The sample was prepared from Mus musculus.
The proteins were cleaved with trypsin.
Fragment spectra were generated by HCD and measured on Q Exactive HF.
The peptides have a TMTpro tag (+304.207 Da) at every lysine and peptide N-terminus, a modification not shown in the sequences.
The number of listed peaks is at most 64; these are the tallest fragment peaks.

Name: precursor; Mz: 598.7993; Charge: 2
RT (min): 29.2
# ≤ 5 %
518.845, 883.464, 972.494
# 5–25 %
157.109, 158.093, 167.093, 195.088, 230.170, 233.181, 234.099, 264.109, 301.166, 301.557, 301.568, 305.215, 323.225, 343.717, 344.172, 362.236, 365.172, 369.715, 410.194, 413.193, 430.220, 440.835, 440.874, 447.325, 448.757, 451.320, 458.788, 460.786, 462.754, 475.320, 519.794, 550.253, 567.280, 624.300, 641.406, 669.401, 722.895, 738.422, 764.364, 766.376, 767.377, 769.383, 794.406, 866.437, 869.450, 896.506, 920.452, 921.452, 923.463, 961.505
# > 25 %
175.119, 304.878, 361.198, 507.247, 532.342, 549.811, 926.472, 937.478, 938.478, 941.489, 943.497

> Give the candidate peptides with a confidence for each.
GLGHS[+79.9663]WR - 99%

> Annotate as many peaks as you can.
157.11 (y1-18); 158.09 (y1-17); 175.12 (y1); 305.22 (intact tag); 344.17 (y2-17); 361.20 (y2); 362.24 (b1); 369.72 (b5-98^2); 430.22 (y3-98); 447.33 (a2); 462.75 (b6-98^2); 475.32 (b2); 532.34 (b3); 549.81 (p-98^2); 567.28 (y4-98); 624.30 (y5-98); 641.41 (a4); 669.40 (b4); 738.42 (b5-98)

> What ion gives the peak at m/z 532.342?
The ion at m/z 532.342 is b3, corresponding to the first 3 residues (GLG), charge 1+.

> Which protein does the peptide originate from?
Metabotropic glycine receptor (Gpr158, Q8C419), residues 245 to 251.

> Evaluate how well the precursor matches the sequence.
Calculated m/z 598.7985 implies an error of +1.4 ppm.

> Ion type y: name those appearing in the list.
y1 and y2.